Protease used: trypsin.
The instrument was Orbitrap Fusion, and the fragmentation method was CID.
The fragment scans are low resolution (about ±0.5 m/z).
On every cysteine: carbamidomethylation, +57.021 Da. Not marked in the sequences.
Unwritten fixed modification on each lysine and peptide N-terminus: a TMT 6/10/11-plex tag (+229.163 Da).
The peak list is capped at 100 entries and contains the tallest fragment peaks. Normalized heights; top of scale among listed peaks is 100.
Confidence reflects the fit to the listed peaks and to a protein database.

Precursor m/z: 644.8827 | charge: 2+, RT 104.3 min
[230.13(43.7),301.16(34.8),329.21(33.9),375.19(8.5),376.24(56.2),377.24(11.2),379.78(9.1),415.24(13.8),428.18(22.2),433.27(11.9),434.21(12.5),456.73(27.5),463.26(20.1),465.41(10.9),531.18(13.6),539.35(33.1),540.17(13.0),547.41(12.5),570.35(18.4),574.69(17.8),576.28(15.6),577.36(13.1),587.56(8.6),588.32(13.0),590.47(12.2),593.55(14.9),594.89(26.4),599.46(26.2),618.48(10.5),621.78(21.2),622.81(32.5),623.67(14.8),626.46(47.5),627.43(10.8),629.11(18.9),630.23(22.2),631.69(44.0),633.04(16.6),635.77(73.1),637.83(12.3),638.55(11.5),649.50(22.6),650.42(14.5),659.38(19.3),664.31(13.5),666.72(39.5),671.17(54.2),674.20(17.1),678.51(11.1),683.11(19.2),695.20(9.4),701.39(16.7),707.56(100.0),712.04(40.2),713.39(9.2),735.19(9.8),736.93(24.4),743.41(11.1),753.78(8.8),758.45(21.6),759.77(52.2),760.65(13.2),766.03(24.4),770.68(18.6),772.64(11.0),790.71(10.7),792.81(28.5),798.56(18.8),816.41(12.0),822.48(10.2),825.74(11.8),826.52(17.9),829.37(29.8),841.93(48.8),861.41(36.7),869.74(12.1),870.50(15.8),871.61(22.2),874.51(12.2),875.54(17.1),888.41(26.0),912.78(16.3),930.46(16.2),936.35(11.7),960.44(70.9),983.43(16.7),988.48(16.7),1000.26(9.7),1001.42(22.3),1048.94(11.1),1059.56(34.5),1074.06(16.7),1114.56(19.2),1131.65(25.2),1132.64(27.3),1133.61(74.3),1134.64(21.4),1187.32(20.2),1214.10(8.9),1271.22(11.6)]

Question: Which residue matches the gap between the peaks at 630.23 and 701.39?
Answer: The interval measures 71.16 and matches alanine (A), residue mass 71.04.

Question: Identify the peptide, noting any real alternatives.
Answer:
  VVCAVATALR (almost certain, 99%)

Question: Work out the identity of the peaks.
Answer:
* 301.16 = a1
* 329.21 = b1
* 428.18 = b2
* 531.18 = y5
* 570.35 = b3-H2O
* 588.32 = b3
* 630.23 = y6
* 635.77 = precursor-H2O 2+
* 659.38 = b4
* 701.39 = y7
* 758.45 = b5
* 829.37 = b6
* 861.41 = y8
* 930.46 = b7
* 960.44 = y9
* 983.43 = b8-H2O
* 1001.42 = b8
* 1114.56 = b9